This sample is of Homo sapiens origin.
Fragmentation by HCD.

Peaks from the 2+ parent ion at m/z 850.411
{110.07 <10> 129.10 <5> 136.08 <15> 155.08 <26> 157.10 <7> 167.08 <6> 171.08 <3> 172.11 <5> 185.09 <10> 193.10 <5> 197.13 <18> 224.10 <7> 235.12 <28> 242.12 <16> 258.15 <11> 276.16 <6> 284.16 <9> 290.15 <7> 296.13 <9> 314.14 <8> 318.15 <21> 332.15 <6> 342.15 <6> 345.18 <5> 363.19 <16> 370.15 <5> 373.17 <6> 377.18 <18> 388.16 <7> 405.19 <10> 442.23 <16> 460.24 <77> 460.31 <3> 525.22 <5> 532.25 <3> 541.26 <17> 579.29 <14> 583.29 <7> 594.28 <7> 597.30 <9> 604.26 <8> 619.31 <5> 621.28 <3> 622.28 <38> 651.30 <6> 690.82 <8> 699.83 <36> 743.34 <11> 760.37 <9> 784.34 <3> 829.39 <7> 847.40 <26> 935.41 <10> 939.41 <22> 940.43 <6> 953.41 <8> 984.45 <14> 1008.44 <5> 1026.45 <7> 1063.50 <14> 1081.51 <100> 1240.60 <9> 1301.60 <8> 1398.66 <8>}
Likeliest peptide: LTSPGYPHSYHPSEK
Conf.: 0.99
Mods: none; Chemical formula: C77H110N20O24; Calculated mass: 1698.8002 Da; Share of listed intensity explained: 80%; Bond coverage: 11 of 14; Protein's organism: Homo sapiens; Precursor neutral mass: 1698.807 Da; Order not fixed by the main ion series: L1-T2, G5-Y6, E14-K15
What each peak is:
1081.51	y9
460.24	y4
622.28	internal PHSYH
699.83	y12^2
235.12	internal PH
155.08	internal PG
847.40	y7
318.15	internal PGY
197.13	b2-H2O
541.26	y9^2
363.19	y3
442.23	y4-H2O
242.12	internal SPG
136.08	Imm-Y
984.45	y8
579.29	y5-H2O
1063.50	y9-H2O
258.15	y2-H2O
743.34	y13^2
110.07	Imm-H
185.09	internal SP
597.30	y5
284.16	b3-H2O
296.13	internal PSE-H2O
760.37	y6
1398.66	y12
314.14	internal PSE
690.82	y12-H2O^2
1301.60	y11
829.39	y7-H2O
157.10	internal SP-CO
224.10	internal SPG-H2O
388.16	internal HSY
651.30	y11^2
276.16	y2
167.08	internal SP-H2O
370.15	internal HSY-H2O
525.22	internal HSYH
345.18	y3-H2O
129.10	y1-H2O
619.31	b6
532.25	y9-H2O^2